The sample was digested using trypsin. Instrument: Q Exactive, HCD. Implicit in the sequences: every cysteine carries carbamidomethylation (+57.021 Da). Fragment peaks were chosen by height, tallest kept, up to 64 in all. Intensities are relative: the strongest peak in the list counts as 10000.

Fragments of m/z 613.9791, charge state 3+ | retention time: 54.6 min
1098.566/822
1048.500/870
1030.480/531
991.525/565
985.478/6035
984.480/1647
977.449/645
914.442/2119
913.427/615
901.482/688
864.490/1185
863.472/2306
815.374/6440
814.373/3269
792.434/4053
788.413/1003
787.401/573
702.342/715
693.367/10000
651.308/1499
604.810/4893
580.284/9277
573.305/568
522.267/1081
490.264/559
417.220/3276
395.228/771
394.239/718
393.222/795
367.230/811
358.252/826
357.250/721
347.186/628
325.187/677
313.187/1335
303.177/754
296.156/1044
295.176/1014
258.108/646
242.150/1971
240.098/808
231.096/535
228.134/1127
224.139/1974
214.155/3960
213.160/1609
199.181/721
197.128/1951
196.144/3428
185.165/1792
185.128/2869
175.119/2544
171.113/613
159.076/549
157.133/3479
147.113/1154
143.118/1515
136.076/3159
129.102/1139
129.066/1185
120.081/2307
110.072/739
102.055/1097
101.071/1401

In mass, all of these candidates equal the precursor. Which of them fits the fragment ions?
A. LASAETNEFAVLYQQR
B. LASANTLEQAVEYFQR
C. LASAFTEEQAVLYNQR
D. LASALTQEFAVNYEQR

Choose C, LASAFTEEQAVLYNQR. Matched b and y fragment ions: 3 for A, 4 for B, 13 for C and 3 for D.

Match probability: 0.99
Peak identities:
immonium Q: 101.07
immonium E: 102.06
immonium F: 120.08
immonium Y: 136.08
int(AV-CO): 143.12
a2: 157.13
int(AS): 159.08
int(AV): 171.11
y1: 175.12
b2: 185.13
int(VL-CO): 185.17
int(VL): 213.16
int(TE): 231.10
int(EQ-H2O): 240.10
int(EQ): 258.11
y2: 303.18
b4-H2O: 325.19
y5^2+: 347.19
y3: 417.22
b5: 490.26
b6-H2O: 573.31
y4: 580.28
y5: 693.37
b7-H2O: 702.34
y6: 792.43
y7: 863.47
b9: 977.45
y8: 991.53
b10-H2O: 1030.48
b10: 1048.50
Further peaks fit a co-eluting peptide: QLAVYEEFAR/2 at m/z 613.31, with b2 242.15, b3 313.19, y3 393.22, y4 522.27, y5 651.31, y6 814.37, y8 984.48